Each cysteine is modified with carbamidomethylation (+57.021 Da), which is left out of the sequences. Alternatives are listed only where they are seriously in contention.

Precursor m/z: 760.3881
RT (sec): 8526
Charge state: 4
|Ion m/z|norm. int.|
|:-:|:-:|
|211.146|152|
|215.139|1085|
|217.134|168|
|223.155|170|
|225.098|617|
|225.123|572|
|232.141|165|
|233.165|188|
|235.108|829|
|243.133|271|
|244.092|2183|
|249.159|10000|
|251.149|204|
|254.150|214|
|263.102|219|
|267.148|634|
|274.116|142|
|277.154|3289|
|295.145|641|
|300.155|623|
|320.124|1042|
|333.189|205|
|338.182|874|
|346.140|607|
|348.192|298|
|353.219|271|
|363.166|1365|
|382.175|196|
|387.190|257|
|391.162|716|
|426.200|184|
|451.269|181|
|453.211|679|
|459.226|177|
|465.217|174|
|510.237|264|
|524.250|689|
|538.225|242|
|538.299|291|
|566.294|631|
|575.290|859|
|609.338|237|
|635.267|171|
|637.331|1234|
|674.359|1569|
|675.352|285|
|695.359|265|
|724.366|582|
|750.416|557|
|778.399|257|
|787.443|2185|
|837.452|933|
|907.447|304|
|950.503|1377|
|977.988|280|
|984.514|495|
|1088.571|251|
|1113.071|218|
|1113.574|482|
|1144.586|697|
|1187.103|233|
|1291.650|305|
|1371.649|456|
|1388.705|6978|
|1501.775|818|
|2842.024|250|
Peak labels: 232.141 -> y2, 333.189 -> y3, 575.290 -> y5, 674.359 -> y6, 787.443 -> y7, 950.503 -> y8, 1144.586 -> y10, 1291.650 -> y11, 1388.705 -> y12, 1501.775 -> y13, 1113.071 -> y20++, 277.154 -> b2, 348.192 -> b3, 637.331 -> y11-H2O++, 249.159 -> a2, 211.146 -> internal LP, 223.155 -> internal HL-CO, 225.098 -> internal SH, 235.108 -> internal FS, 244.092 -> internal AGD, 251.149 -> internal HL, 263.102 -> internal DF, 267.148 -> internal FF-CO, 295.145 -> internal FF, 300.155 -> internal LAD, 320.124 -> internal GDF, 338.182 -> internal LSH, 382.175 -> internal FFS, 387.190 -> internal SLAD, 391.162 -> internal AGDF, 451.269 -> internal LSHL, 453.211 -> internal DLSH, 1113.574 -> y20++ isotope
Peptide: YLAGDFFSLADLSHLPFGHYLVNQTGR (0.99)
Modified residues: none; Elemental formula: C142H204N36O39; Calculated monoisotopic mass: 3037.5086 Da; Intensity explained: 76%; Cleavages seen: 13 of 26; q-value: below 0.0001; Residues the ladder does not order: Y1-L2, G4-F7, S8-H14, G18-H19, N23-Q24, G26-R27

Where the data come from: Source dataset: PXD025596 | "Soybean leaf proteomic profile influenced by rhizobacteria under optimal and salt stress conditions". Organism(s): Glycine max. Proteins were proteolysed with trypsin. The peptides were measured on Q Exactive HF.